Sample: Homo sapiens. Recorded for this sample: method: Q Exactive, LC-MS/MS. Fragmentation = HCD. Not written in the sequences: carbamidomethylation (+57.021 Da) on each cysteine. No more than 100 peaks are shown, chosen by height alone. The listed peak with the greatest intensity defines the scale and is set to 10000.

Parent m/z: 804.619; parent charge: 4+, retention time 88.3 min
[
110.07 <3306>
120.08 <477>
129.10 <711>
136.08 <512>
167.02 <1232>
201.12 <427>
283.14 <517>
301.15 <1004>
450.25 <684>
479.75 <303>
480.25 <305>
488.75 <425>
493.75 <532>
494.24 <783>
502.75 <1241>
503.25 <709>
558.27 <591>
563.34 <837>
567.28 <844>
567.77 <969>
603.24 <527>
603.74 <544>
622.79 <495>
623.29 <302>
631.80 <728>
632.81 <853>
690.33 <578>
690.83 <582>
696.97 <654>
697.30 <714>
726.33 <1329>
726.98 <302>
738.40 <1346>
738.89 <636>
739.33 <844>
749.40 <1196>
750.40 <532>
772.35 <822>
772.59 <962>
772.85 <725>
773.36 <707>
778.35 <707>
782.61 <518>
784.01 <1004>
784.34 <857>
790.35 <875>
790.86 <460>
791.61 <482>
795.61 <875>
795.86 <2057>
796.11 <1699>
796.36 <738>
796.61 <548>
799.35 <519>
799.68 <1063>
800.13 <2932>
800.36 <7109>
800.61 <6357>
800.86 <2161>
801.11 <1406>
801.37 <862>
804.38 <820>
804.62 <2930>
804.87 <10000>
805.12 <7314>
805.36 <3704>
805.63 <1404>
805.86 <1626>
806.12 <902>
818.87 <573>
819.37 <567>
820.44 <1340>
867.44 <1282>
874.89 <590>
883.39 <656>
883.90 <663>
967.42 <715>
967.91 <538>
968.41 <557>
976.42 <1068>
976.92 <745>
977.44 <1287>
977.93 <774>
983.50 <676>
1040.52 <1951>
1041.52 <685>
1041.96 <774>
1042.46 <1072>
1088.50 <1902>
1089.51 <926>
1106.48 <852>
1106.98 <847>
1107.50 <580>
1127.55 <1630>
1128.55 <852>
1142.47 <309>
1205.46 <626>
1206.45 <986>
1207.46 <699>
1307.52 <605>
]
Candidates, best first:
#1 EPERQVQHEESTEGEADHSGYAGELGFRA | 0.99
Chemical formula: C134H199N41O52 | Matched intensity: 70% | Bond coverage: 17 of 28 | Organism: Homo sapiens | Precursor neutral mass: 3214.447 Da | Residues whose order the peaks leave open: P2-Q7, S11-E13, G23-E24, G26-A29
Assignments:
y4: 450.25
y5: 563.34
y7: 749.40
y8: 820.44
y9: 983.50
y10: 1040.52
y11: 1127.55
y12^2: 632.81
y13^2: 690.33
y19^2: 977.44
y20^2: 1041.96
y21^2: 1106.48
y28^4: 772.35
b7: 867.44
b8^2: 502.75
b9^2: 567.28
b10^2: 631.80
b13^2: 790.35
b14^2: 818.87
b15^2: 883.39
b17^2: 976.42
b18^3: 696.97
b21^3: 799.35
y17-17^2: 874.89
b4-18: 494.24
b8-18^2: 493.75
b9-18^2: 558.27
b10-18^2: 622.79
b17-18^2: 967.42
p-18^4: 800.13
p-17^4: 800.36
p^4: 804.62
internal-PERQVQ: 738.40
imm. H: 110.07
imm. F: 120.08
imm. Y: 136.08
b8^2+i: 503.25
b9^2+i: 567.77
b10-18^2+i: 623.29
y13^2+i: 690.83
b18^3+i: 697.30
y7+i: 750.40
b21^3+i: 799.68
p-17^4+i: 800.61
p-17^4+2i: 800.86
p-17^4+3i: 801.11
p^4+i: 804.87
p^4+2i: 805.12
b14^2+i: 819.37
b15^2+i: 883.90
b17-18^2+i: 967.91
b17-18^2+2i: 968.41
b17^2+i: 976.92
y19^2+i: 977.93
y10+i: 1041.52
y20^2+i: 1042.46
y21^2+i: 1106.98
y21^2+2i: 1107.50
y11+i: 1128.55